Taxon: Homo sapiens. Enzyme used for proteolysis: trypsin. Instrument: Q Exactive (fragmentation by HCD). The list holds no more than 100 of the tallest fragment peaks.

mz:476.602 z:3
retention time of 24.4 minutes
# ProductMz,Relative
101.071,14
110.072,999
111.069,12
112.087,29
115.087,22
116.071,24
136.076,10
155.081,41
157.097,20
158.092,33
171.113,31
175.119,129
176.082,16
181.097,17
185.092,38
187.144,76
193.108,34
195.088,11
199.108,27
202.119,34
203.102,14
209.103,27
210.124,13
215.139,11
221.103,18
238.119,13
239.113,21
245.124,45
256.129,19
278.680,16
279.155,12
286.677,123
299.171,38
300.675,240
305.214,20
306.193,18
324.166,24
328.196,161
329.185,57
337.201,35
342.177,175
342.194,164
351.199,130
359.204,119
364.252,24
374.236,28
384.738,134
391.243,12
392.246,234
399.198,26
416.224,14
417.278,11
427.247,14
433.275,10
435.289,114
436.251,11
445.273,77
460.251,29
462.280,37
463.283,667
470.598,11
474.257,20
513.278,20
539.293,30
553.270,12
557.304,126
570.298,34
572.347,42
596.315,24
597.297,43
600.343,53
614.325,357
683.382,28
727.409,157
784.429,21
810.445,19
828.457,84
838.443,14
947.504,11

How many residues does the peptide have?
Peptide length = 11 residues.

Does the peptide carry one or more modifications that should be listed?
Yes: a TMTpro tag on the N-terminus.

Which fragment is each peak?
110.072 imm. H; 112.087 imm. R-NH3; 155.081 int. GP; 157.097 int. PS-CO; 158.092 y1-NH3; 171.113 int. LG; 175.119 y1; 181.097 int. PT-H2O; 185.092 int. PS; 187.144 int. TL-CO; 199.108 int. PT; 209.103 int. AH; 215.139 int. TL; 221.103 int. HT-H2O; 238.119 int. GPT-H2O; 239.113 int. HT; 245.124 y2-NH3; 256.129 int. GPT; 279.155 y5²⁺; 300.675 b3²⁺; 305.214 intact tag; 342.177 y3-NH3; 342.194 b4-H2O²⁺; 351.199 b4²⁺; 359.204 y3; 364.252 a1; 392.246 b1; 427.247 b6-H2O²⁺; 435.289 a2; 436.251 b6²⁺; 445.273 b2-H2O; 460.251 y4; 463.283 b2; 470.598 prec-H2O³⁺; 474.257 y9-H2O²⁺; 539.293 y5-H2O; 557.304 y5; 572.347 a3; 596.315 y6-H2O; 597.297 y6-NH3; 600.343 b3; 614.325 y6; 683.382 b4-H2O; 727.409 y7; 810.445 y8-H2O; 828.457 y8; 947.504 y9-H2O

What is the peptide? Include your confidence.
[TMTpro]-SAHTLGPTPSR [secure, 99%]

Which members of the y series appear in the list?
y1, y3, y4, y5, y6, y7 and y8.

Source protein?
Treacle protein (TCOF1, Q13428), residues 1168 to 1178.

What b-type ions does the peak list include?
b1, b2, b3, b4 and b6.